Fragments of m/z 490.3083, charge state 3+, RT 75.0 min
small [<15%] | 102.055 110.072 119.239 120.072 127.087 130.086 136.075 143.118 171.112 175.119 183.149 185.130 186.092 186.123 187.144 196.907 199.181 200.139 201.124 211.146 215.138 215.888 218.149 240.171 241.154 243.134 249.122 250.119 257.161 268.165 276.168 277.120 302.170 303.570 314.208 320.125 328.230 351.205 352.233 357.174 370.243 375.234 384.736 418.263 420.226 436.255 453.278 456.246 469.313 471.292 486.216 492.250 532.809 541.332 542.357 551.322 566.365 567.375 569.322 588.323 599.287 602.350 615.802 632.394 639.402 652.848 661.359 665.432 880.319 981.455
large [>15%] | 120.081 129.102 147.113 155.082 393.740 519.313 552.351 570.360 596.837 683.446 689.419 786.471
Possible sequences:
1. AGKLVTLPGITSLAK (99%)
Calculated mass: 1467.9025 Da
Mass error: +0.4 ppm
Matched intensity: 71%
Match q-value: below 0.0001
Protein match: L-serine deaminase (SDSL, A5PKH5)
Residues the ladder does not order: A1-K3, S12-L13
Peak annotations: 393.740 (y8(2+)) | 786.471 (y8) | 689.419 (y7) | 120.081 (b3-H2O(2+)) | 570.360 (b6) | 129.102 (y1-H2O) | 519.313 (y5) | 147.113 (y1) | 552.351 (b6-H2O) | 683.446 (b7) | 155.082 (PG internal) | 130.086 (y1-NH3) | 632.394 (y6) | 469.313 (b5) | 268.165 (LPG internal) | 218.149 (y2) | 665.432 (b7-H2O) | 418.263 (y4) | 370.243 (b4) | 215.138 (TL internal) | 171.112 (GI internal) | 187.144 (TL-CO internal) | 352.233 (b4-H2O) | 200.139 (y2-H2O) | 302.170 (ITS internal) | 143.118 (GI-CO internal) | 456.246 (PGITS internal) | 541.332 (y11-H2O(2+)) | 314.208 (y3-NH3) | 257.161 (b3) | 186.123 (GK internal) | 384.736 (y8-H2O(2+)) | 127.087 (PG-CO internal) | 201.124 (y2-NH3) | 183.149 (LP-CO internal) | 211.146 (LP internal) | 185.130 (LA internal)

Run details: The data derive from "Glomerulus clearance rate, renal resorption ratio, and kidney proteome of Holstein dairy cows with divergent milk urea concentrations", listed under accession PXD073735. The sample was sourced from Bos taurus. Experimental condition: strain: German Holstein; material: kidney cortex and medulla; medium: total mixed ration, 15% crude protein. Digested with trypsin. Source instrument: Q Exactive HF.